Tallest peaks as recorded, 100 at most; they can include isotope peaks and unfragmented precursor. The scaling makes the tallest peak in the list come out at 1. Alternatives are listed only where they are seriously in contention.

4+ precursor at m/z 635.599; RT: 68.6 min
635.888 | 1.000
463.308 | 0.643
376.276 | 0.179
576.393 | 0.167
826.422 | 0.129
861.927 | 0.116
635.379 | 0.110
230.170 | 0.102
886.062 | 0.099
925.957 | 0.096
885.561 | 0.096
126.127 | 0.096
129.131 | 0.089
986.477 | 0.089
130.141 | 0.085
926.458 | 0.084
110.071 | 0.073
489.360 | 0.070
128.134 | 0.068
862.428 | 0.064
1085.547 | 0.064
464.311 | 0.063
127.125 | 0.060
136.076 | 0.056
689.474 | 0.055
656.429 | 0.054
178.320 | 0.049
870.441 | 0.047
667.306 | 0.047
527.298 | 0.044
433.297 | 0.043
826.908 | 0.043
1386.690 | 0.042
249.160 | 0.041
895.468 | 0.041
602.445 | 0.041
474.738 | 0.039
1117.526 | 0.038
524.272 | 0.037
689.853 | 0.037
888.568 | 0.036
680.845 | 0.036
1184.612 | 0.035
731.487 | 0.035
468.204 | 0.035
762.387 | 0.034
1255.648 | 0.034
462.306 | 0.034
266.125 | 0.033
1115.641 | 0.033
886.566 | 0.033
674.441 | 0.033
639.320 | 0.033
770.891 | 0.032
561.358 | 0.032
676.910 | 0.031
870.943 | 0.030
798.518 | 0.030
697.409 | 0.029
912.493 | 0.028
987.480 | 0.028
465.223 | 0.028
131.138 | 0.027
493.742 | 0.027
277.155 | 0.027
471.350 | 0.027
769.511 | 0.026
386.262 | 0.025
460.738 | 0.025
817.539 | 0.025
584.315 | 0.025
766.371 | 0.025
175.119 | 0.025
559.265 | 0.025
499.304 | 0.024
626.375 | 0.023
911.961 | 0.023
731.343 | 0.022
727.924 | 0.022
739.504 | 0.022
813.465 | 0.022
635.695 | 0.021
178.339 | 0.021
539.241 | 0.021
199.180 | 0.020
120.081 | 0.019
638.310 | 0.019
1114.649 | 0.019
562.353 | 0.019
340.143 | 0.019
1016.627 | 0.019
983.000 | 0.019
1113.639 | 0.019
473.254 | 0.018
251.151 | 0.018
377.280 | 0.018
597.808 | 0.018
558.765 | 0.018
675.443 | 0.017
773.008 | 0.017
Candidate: YLLHGLEC[+57.0215]VVAMHQAQLISK[+229.1629]
Estimated confidence: high, 99%
Mods: carbamidomethylation on C8 and a TMT 6/10/11-plex tag on K20
Formula: C111[13C]4H188N29[15N]O30S2
Calculated mass: 2538.3654 Da
Bonds covered: 16 of 19
Source protein: Eukaryotic translation initiation factor 5 (EIF5, P55010)
Position in protein: 313-332
Taxon: Homo sapiens
Measured neutral mass: 2538.367 Da
Ion assignments: 376.276 = y1, 463.308 = y2, 576.393 = y3, 689.474 = y4, 817.539 = y5, 888.568 = y6, 1016.627 = y7, 727.924 = y11²⁺, 277.155 = b2, 527.298 = b4, 584.315 = b5, 697.409 = b6, 986.477 = b8, 493.742 = b8²⁺, 1085.547 = b9, 1184.612 = b10, 1255.648 = b11, 1386.690 = b12, 762.387 = b13²⁺, 861.927 = b15²⁺, 925.957 = b16²⁺, 249.160 = a2, 499.304 = a4, 251.151 = internal LH, 266.125 = internal HQ, 340.143 = internal AMH, 465.223 = internal HQAQ, 468.204 = internal AMHQ, 110.071 = imm(H), 136.076 = imm(Y), 230.170 = cleaved tag, 126.127 = reporter ion, 127.125 = reporter ion, 128.134 = reporter ion, 129.131 = reporter ion, 130.141 = reporter ion, 131.138 = reporter ion, 377.280 = y1 13C, 464.311 = y2 13C, 862.428 = b15²⁺ 13C, 926.458 = b16²⁺ 13C, 987.480 = b8 13C

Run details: The sample is from Homo sapiens. The proteins were cleaved with trypsin. Precursors were fragmented using HCD; instrument: Orbitrap Fusion Lumos.